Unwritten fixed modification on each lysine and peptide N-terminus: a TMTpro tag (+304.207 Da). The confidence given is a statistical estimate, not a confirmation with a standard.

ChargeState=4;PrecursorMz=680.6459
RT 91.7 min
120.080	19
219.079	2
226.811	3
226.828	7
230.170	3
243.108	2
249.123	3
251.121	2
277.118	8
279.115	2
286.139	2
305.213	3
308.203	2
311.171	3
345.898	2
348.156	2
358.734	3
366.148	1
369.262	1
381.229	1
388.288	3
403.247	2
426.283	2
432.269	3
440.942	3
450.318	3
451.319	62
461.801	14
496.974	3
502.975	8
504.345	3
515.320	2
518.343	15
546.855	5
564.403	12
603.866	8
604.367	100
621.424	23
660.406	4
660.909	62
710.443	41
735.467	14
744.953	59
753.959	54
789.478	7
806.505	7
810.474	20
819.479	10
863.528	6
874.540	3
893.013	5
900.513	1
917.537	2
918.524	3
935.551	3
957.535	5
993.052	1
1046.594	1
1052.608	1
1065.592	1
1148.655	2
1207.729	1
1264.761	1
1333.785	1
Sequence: KNAIGDIVSMFEANGLK 99%
Chemical formula: C103[13C]21H206N24[15N]6O34S | Monoisotopic mass: 2718.5560 Da | Intensity explained: 88% | Bonds covered: 16 of 16 | Source protein: Nucleoside diphosphate kinase (ndk, Q6MGU4) | Protein positions: 17-33 | Species: Bdellovibrio bacteriovorus | Neutral mass: 2718.554 Da | Residues whose order the peaks leave open: none
Ion assignments:
120.080	19 F immonium
219.079	2 SM internal
226.811	3 unknown
226.828	7 unknown
230.170	3 unknown
243.108	2 ANG internal
249.123	3 FE-CO internal
251.121	2 MF-CO internal
277.118	8 FE internal
279.115	2 MF internal
286.139	2 IGD internal
305.213	3 intact tag
308.203	2 unknown
311.171	3 unknown
345.898	2 unknown
348.156	2 FEA internal
358.734	3 unknown
366.148	1 SMF internal
369.262	1 b1 2+
381.229	1 unknown
388.288	3 unknown
403.247	2 unknown
426.283	2 b2 2+
432.269	3 unknown
440.942	3 unknown
450.318	3 unknown
451.319	62 y1
461.801	14 b3 2+
496.974	3 unknown
502.975	8 unknown
504.345	3 unknown
515.320	2 unknown
518.343	15 b4 2+
546.855	5 b5 2+
564.403	12 y2
603.866	8 unknown
604.367	100 b6 2+
621.424	23 y3
660.406	4 unknown
660.909	62 b7 2+
710.443	41 b8 2+
735.467	14 y4
744.953	59 b9-H2O 2+
753.959	54 b9 2+
789.478	7 y5-NH3
806.505	7 y5
810.474	20 b10-H2O 2+
819.479	10 b10 2+
863.528	6 unknown
874.540	3 unknown
893.013	5 b11 2+
900.513	1 unknown
917.537	2 y6-H2O
918.524	3 y6-NH3
935.551	3 y6
957.535	5 b12 2+
993.052	1 b13 2+
1046.594	1 unknown
1052.608	1 unknown
1065.592	1 y7-NH3
1148.655	2 unknown
1207.729	1 b6
1264.761	1 unknown
1333.785	1 unknown

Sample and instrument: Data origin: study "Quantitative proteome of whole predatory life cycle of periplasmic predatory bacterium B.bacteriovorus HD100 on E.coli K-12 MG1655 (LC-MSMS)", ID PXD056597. The sample comes from Bdellovibrio bacteriovorus HD100. Sample conditions: strain: HD100 and K-12 MG1655; material: cell pellet; genotype: wild type; medium: Ca/HEPES buffer. Proteins were digested with trypsin. Data were collected on Orbitrap Fusion Lumos.